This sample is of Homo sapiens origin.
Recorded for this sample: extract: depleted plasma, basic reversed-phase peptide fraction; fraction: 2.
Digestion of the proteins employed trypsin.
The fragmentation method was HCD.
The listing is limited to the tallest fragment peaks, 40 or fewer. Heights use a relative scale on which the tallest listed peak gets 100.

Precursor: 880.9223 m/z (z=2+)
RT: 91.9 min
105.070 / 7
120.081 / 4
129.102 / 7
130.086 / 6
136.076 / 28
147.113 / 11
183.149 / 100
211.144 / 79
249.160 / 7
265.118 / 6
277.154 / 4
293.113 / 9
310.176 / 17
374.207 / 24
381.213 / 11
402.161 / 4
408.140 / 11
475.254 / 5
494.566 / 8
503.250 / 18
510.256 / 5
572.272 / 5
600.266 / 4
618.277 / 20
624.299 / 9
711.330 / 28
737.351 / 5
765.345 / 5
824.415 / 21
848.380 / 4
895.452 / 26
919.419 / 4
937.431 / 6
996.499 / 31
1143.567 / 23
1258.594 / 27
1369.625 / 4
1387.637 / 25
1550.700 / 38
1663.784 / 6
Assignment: PLYEDFTALSNEAYK [99%]
Chemical formula: C81H117N17O27; Monoisotopic mass: 1759.8305 Da; Matched intensity: 97%; Backbone bonds with an ion: 14 of 14; Protein match: Angiotensin-converting enzyme (ACE, P12821); Residues: 202-216; Observed mass: 1759.830 Da
Assignments: 120.081: immonium F, 129.102: y1-H2O, 130.086: y1-NH3, 136.076: immonium Y, 147.113: y1, 183.149: a2, 211.144: b2, 249.160: internal-LY-CO, 265.118: internal-YE-CO, 277.154: internal-LY, 293.113: internal-YE, 310.176: y2, 374.207: b3, 381.213: y3, 402.161: internal-SNEA, 408.140: internal-YED, 475.254: a4, 503.250: b4, 510.256: y4, 600.266: b5-H2O, 618.277: b5, 624.299: y5, 711.330: y6, 737.351: a6, 765.345: b6, 824.415: y7, 848.380: b7-H2O, 895.452: y8, 919.419: b8-H2O, 937.431: b8, 996.499: y9, 1143.567: y10, 1258.594: y11, 1369.625: y12-H2O, 1387.637: y12, 1550.700: y13, 1663.784: y14